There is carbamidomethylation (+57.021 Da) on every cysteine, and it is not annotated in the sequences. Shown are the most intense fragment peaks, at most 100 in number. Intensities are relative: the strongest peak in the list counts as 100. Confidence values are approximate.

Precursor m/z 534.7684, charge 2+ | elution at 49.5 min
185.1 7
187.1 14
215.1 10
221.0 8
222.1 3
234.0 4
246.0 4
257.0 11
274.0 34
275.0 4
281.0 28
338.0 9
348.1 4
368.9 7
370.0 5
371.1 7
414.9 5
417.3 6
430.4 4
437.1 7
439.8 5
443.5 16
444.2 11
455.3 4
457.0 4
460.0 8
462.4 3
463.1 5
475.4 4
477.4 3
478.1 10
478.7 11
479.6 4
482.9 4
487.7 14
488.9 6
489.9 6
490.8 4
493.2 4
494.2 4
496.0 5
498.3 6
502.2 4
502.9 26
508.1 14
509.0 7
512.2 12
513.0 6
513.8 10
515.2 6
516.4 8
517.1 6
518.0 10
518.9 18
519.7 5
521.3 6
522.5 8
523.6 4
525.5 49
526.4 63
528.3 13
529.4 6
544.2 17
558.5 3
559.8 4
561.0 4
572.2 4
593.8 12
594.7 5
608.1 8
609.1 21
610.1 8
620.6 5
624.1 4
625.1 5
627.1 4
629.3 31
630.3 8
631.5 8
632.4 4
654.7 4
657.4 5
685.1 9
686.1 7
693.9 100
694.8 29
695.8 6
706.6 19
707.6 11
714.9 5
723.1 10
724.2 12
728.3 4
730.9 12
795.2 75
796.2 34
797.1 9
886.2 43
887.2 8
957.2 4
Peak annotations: 338.0: y2, 437.1: y3, 508.1: y4, 609.1: y5, 795.2: y6, 478.1: y7 2+, 274.0: b2, 460.0: b3, 561.0: b4, 246.0: a2, 525.5: parent-H2O 2+, 526.4: parent-NH3 2+, 610.1: y5 isotope, 796.2: y6 isotope
Possible peptides:
* LCWTAVYR, 98%
PTMs: only the fixed ones
Intensity explained: 29%
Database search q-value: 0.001
Precursor neutral mass: 1067.522 Da
Stretches of unproven order: Y7-R8

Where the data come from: Digestion protease: trypsin. Note that fragmentation was by CID. Expect fragment mass errors of up to 0.5 m/z.